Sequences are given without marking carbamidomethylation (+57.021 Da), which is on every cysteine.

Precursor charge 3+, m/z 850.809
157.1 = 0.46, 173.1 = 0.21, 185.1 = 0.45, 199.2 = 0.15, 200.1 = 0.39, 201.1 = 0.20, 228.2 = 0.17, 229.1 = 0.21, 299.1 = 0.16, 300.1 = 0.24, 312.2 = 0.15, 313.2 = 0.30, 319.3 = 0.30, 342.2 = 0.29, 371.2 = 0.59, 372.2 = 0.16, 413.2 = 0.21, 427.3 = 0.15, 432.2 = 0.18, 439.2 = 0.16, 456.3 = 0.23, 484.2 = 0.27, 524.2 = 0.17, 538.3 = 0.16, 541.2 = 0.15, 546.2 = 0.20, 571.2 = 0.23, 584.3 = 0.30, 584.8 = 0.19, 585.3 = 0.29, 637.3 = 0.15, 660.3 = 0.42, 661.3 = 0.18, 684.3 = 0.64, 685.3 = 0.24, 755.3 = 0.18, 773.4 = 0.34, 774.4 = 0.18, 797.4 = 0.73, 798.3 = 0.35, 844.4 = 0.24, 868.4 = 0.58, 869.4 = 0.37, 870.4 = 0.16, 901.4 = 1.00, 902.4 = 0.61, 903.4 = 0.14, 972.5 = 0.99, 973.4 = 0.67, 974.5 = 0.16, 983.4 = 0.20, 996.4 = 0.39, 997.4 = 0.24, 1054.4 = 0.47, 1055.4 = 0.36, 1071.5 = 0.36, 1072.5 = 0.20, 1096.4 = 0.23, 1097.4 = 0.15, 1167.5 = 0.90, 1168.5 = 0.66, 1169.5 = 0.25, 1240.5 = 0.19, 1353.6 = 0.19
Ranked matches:
1. AIADLPSKEELLAQVAGAINNIATK (prob. 98%)
PTMs: none
Share of listed intensity explained: 55%
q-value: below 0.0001
From protein: Large ribosomal subunit protein uL10 (rplJ, Q119S8)
Protein positions: 126-150
Precursor neutral mass: 2549.405 Da
Stretches of unproven order: A3-D4, P6-E10, L12-Q14, A23-K25
Fragment annotation: 157.1: a2; 185.1: b2; 228.2: a3; 319.3: y3; 371.2: b4; 372.2: b4 isotope; 432.2: y4; 456.3: a5; 484.2: b5; 546.2: y5; 584.3: b11(2+); 660.3: y6; 661.3: y6 isotope; 755.3: y7-H2O; 773.4: y7; 774.4: y7 isotope; 844.4: y8; 901.4: y9; 902.4: y9 isotope; 972.5: y10; 973.4: y10 isotope; 1054.4: b10; 1055.4: b10 isotope; 1071.5: y11; 1072.5: y11 isotope; 1167.5: b11; 1168.5: b11 isotope; 1240.5: y24(2+)

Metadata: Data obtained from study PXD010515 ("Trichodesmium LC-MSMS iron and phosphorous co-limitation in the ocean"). Organism of origin: Trichodesmium erythraeum IMS101. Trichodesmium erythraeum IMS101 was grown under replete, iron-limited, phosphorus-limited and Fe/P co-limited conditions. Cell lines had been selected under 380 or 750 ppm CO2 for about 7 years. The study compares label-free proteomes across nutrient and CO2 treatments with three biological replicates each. Sample conditions: strain: IMS101. Digestion: trypsin. Tandem mass spectra were obtained on Orbitrap Fusion. Fragments were measured at unit resolution, so match them within 0.5 m/z.